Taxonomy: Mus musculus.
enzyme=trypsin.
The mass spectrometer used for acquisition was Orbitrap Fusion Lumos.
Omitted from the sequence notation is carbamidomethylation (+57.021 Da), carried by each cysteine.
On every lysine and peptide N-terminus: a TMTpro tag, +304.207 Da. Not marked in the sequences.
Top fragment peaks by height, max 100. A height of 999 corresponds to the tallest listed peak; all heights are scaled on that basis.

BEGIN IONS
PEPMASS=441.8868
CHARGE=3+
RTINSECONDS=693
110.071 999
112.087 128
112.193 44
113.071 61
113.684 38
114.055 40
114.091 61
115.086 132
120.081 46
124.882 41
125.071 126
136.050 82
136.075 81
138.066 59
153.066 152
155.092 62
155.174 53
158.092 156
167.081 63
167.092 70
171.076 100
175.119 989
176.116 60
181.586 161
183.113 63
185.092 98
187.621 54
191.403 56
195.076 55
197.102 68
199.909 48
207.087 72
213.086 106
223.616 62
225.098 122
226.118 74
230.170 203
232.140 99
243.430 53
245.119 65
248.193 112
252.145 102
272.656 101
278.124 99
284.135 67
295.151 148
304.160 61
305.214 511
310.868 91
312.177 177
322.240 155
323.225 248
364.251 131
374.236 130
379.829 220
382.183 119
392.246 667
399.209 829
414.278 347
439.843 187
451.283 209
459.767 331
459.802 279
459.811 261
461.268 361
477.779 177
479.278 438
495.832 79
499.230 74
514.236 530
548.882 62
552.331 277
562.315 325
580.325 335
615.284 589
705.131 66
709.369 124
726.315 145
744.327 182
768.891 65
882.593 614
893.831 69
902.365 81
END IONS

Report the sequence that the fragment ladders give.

Precursor record: m/z 441.8868 | charge 3+ | neutral mass 1322.639 Da.

For the y series, read from the C-terminus and start from water plus a proton (19.018):
y1 175.119: +156.101 = R
y2 312.177: +137.058 = H
y3 399.209: +87.032 = S
y4 514.236: +115.027 = D
y5 615.284: +101.048 = T
y6 744.327: +129.043 = E
Going from the last y ion to the whole peptide (MH+): 579.32 = a gap that could be F + Q, or M(+15.99) + Q, after taking off the terminal +304.21

b-ion ladder, read starting at the N-terminus, from a single proton (1.007):
b1 392.246: +391.239 = S with the terminal +304.21
b2 479.278: +87.032 = S
b3 580.325: +101.047 = T
b4 709.369: +129.044 = E

Assigned peptide SSTETDSHR, theoretical mass 1322.639 Da.

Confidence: confident
Peak labels: {"175.119": "y1", "312.177": "y2", "399.209": "y3", "514.236": "y4", "615.284": "y5", "744.327": "y6", "392.246": "b1", "479.278": "b2", "580.325": "b3", "709.369": "b4", "158.092": "y1-NH3", "295.151": "y2-NH3", "382.183": "y3-NH3", "726.315": "y6-H2O", "461.268": "b2-H2O", "562.315": "b3-H2O", "364.251": "a1", "451.283": "a2", "552.331": "a3", "197.102": "int SH-CO", "207.087": "int SH-H2O", "225.098": "int SH", "110.071": "imm H", "112.087": "imm R-NH3", "305.214": "whole tag"}